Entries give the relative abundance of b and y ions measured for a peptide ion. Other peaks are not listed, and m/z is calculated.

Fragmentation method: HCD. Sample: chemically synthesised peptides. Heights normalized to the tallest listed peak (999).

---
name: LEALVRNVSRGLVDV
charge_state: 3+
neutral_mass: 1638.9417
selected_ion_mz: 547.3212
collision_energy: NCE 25
mass: [118.086, 233.113, 243.134, 314.171, 557.820, 607.354, 654.891, 663.896, 699.415, 704.425, 745.420, 761.939, 763.936]
I: [50, 70, 210, 40, 20, 70, 30, 100, 999, 180, 20, 260, 300]
ion: ["y1", "y2", "b2", "b3", "y10^2", "y11^2", "b12^2", "y12^2", "y13^2", "b13^2", "y7", "b14^2", "y14^2"]

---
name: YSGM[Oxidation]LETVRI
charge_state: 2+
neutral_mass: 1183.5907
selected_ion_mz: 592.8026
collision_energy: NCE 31
mass: [132.102, 251.103, 288.203, 308.124, 365.727, 387.271, 439.244, 455.159, 467.755, 488.319, 511.271, 527.255, 568.244, 617.362, 730.446, 877.481, 934.503, 1021.535]
I: [20, 240, 180, 170, 10, 110, 80, 140, 30, 509, 30, 30, 20, 879, 999, 150, 619, 519]
ion: ["y1", "b2", "y2", "b3", "y6^2", "y3", "y7^2", "b4", "y8^2", "y4", "y9^2", "b9^2", "b5", "y5", "y6", "y7", "y8", "y9"]

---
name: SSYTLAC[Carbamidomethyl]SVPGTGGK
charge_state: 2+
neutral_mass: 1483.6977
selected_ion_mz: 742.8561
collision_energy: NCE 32
mass: [147.113, 175.071, 204.134, 261.156, 338.135, 362.203, 419.225, 439.182, 516.278, 552.266, 615.346, 623.304, 702.378, 862.409, 933.446, 1046.530, 1147.578]
I: [30, 20, 20, 60, 30, 40, 40, 80, 999, 20, 70, 20, 100, 190, 270, 70, 40]
ion: ["y1", "b2", "y2", "y3", "b3", "y4", "y5", "b4", "y6", "b5", "y7", "b6", "y8", "y9", "y10", "y11", "y12"]

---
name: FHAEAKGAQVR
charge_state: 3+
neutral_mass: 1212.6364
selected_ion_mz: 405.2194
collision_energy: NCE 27
mass: [175.119, 201.627, 237.145, 265.656, 274.187, 285.135, 329.703, 365.222, 402.246, 406.706, 429.743, 465.262, 473.283, 485.214, 530.305, 533.791, 556.251, 658.399, 729.437, 858.479]
I: [75, 12, 12, 12, 75, 600, 125, 312, 162, 12, 87, 999, 125, 87, 837, 250, 87, 75, 87, 25]
ion: ["y1", "y3^2", "y4^2", "y5^2", "y2", "b2", "y6^2", "y7^2", "y3", "b8^2", "y8^2", "y9^2", "y4", "b4", "y5", "y10^2", "b5", "y6", "y7", "y8"]

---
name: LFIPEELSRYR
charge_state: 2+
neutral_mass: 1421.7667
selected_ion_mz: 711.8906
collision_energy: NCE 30
mass: [175.119, 261.160, 338.182, 347.703, 374.244, 412.225, 525.272, 581.814, 600.339, 655.349, 694.399, 823.442, 952.485, 1049.537, 1085.599, 1162.621, 1248.662]
I: [140, 779, 20, 20, 50, 100, 999, 370, 10, 90, 90, 50, 40, 639, 20, 50, 50]
ion: ["y1", "b2", "y2", "y5^2", "b3", "y6^2", "y8^2", "y9^2", "b5", "y10^2", "y5", "y6", "y7", "y8", "b9", "y9", "b10"]

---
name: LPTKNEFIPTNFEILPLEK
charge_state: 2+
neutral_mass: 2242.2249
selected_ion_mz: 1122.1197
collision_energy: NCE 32
mass: [147.113, 211.144, 276.155, 312.192, 389.239, 440.287, 486.292, 554.330, 599.376, 683.372, 701.872, 712.460, 766.393, 822.935, 830.441, 841.503, 943.525, 988.571, 1040.578, 1065.578, 1203.662, 1300.715, 1413.799, 1531.779, 1560.867, 1644.863, 1689.910, 1757.947]
I: [20, 130, 120, 70, 30, 100, 999, 50, 220, 120, 20, 40, 60, 20, 290, 30, 559, 20, 20, 30, 20, 490, 60, 20, 30, 10, 10, 30]
ion: ["y1", "b2", "y2", "b3", "y3", "b4", "y4", "b5", "y5", "b6", "b12^2", "y6", "b13^2", "b14^2", "b7", "y7", "b8", "y8", "b9", "y18^2", "y10", "y11", "y12", "b13", "y13", "b14", "y14", "b15"]

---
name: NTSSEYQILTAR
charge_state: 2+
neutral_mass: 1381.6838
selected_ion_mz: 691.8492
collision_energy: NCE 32
mass: [175.119, 216.098, 246.156, 303.130, 347.204, 390.162, 432.751, 460.288, 519.205, 573.372, 682.268, 701.430, 810.326, 864.494, 993.536, 1080.568, 1167.600, 1268.648]
I: [120, 739, 120, 40, 390, 10, 20, 440, 20, 380, 10, 500, 10, 719, 330, 699, 999, 20]
ion: ["y1", "b2", "y2", "b3", "y3", "b4", "y7^2", "y4", "b5", "y5", "b6", "y6", "b7", "y7", "y8", "y9", "y10", "y11"]

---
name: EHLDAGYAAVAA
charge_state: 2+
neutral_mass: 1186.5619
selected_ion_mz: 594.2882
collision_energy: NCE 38
mass: [161.092, 260.160, 267.109, 380.193, 393.674, 429.193, 495.220, 566.257, 623.278, 786.342, 857.379, 928.416, 1027.484]
I: [639, 30, 360, 270, 110, 150, 170, 250, 559, 869, 999, 739, 50]
ion: ["y2", "y3", "b2", "b3", "b7^2", "b8^2", "b4", "b5", "b6", "b7", "b8", "b9", "b10"]

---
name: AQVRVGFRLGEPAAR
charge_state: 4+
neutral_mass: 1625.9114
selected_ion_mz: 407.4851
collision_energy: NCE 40
mass: [175.119, 200.103, 207.627, 228.140, 246.156, 317.193, 405.232, 414.246, 435.251, 443.590, 455.272, 457.770, 476.613, 508.785, 519.299, 537.296, 542.822, 543.289, 586.830, 600.310, 607.344, 655.870, 691.389, 713.394]
I: [689, 150, 180, 30, 200, 330, 30, 999, 30, 70, 30, 40, 490, 60, 240, 370, 20, 50, 330, 300, 60, 30, 20, 160]
ion: ["y1", "b2", "y4^2", "b4^2", "y2", "y3", "b11^3", "y4", "y8^2", "y12^3", "b4", "b8^2", "y13^3", "y9^2", "y14^3", "y10^2", "b10^2", "y5", "y11^2", "y6", "b11^2", "b12^2", "b13^2", "y7"]

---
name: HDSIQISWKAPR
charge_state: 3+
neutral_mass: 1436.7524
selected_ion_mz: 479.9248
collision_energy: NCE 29
mass: [175.119, 236.156, 253.093, 272.172, 291.138, 329.195, 340.125, 343.209, 347.680, 372.711, 391.196, 429.253, 453.209, 471.304, 493.283, 549.825, 581.268, 583.801, 632.328, 657.383, 694.352, 744.415, 781.384, 857.499, 985.558]
I: [387, 143, 61, 265, 122, 265, 306, 877, 61, 306, 122, 163, 265, 999, 265, 387, 754, 41, 41, 673, 285, 795, 204, 265, 82]
ion: ["y1", "y4^2", "b2", "y2", "b5^2", "y5^2", "b3", "y3", "b6^2", "y6^2", "b7^2", "y7^2", "b4", "y4", "y8^2", "y9^2", "b5", "b10^2", "b11^2", "y5", "b6", "y6", "b7", "y7", "y8"]

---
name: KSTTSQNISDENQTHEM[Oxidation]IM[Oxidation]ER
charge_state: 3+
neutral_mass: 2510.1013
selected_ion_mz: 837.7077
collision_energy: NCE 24
mass: [725.308, 826.338, 1192.010]
I: [500, 999, 999]
ion: ["y11^2", "y13^2", "y20^2"]

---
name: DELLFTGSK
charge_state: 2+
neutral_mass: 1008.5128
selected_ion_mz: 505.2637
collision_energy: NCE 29
mass: [147.113, 234.145, 245.077, 291.166, 358.161, 383.229, 392.214, 471.245, 539.282, 652.366, 765.451]
I: [30, 30, 999, 110, 350, 40, 210, 40, 669, 759, 649]
ion: ["y1", "y2", "b2", "y3", "b3", "y7^2", "y4", "b4", "y5", "y6", "y7"]